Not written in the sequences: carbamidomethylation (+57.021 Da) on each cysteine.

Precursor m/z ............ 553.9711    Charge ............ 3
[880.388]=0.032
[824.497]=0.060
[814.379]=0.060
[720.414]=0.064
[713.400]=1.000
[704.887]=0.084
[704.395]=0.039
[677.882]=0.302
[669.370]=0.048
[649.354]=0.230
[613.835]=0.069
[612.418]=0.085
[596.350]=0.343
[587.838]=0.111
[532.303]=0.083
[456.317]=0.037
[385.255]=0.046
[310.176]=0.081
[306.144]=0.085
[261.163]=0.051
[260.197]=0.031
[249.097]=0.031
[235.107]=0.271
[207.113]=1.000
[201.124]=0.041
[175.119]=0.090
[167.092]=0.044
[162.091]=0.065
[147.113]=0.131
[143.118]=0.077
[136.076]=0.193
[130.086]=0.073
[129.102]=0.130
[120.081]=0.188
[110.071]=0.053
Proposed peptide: SFAYPNRPDRPVLK
ID confidence: almost certain
Not ruled out: nothing close
Molecular formula: C76H118N22O20
Precursor error: +1.3 ppm
Protein match: Antigen peptide transporter 2 (TAP2, Q03519)
Taxon: Homo sapiens
Observed mass: 1658.891 Da
Residues whose order the peaks leave open: S1-F2, P5-R7, P8-D9, P11-V12
Assigned peaks: 207.113 -> a2, 713.400 -> y12++, 596.350 -> y10++, 677.882 -> y11++, 235.107 -> b2, 136.076 -> Imm-Y, 120.081 -> Imm-F, 147.113 -> y1, 129.102 -> y1-H2O, 587.838 -> y10-NH3++, 612.418 -> y5, 306.144 -> b3, 704.887 -> y12-NH3++, 130.086 -> y1-NH3, 824.497 -> y7, 669.370 -> y11-NH3++, 704.395 -> y12-H2O++, 456.317 -> y4, 260.197 -> y2

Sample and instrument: Organism(s): Homo sapiens. Recorded for this sample: clinical group: histologically normal; time: adult; material: platelets; extract: SDS-PAGE gel protein fractionation; method: gel fractionation, LTQ Orbitrap Elite; fraction: 17. Fragmentation used: HCD.